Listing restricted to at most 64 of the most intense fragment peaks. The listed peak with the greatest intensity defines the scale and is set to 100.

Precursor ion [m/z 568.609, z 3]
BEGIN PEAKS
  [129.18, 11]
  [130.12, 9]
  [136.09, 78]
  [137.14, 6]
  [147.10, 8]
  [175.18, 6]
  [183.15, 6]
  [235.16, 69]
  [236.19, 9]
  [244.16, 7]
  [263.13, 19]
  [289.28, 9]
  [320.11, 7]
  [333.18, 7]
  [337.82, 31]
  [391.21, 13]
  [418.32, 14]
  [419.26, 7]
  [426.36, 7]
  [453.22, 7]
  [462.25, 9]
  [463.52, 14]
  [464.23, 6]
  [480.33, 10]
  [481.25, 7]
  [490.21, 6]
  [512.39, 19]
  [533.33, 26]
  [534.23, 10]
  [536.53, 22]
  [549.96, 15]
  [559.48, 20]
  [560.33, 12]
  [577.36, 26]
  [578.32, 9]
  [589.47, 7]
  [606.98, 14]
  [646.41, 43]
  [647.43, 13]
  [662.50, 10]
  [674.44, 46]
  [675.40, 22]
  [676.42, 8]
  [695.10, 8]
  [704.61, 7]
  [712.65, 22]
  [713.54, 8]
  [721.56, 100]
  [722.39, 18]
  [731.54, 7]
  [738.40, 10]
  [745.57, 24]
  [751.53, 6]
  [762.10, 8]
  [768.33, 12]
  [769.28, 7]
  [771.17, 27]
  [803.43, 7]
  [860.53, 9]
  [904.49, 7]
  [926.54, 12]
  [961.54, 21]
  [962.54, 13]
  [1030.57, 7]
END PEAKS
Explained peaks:
175.18 → y1
333.18 → y3
480.33 → y4
577.36 → y5
289.28 → y5^2
674.44 → y6
337.82 → y6^2
803.43 → y7
904.49 → y8
961.54 → y9
549.96 → y10^2
606.98 → y11^2
721.56 → y13^2
771.17 → y14^2
263.13 → b2
1030.57 → b9
462.25 → y4-H2O
762.10 → y14-H2O^2
235.16 → a2
136.09 → Y immonium
578.32 → y5+i
675.40 → y6+i
962.54 → y9+i
Top hit: YVTQNHGTEPPFTGR - 99%
Mods: none; Calculated monoisotopic mass: 1702.8063 Da; Explained intensity: 54%; Bonds covered: 12 of 14; Observed mass: 1702.805 Da; Termini: one end was not made by the enzyme; Order taken from the database: T3-Q4, T13-G14

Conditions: The proteins were cleaved with trypsin. Spectra from Orbitrap Fusion, fragmentation method HCD. Fragments were measured at unit resolution, so match them within 0.5 m/z.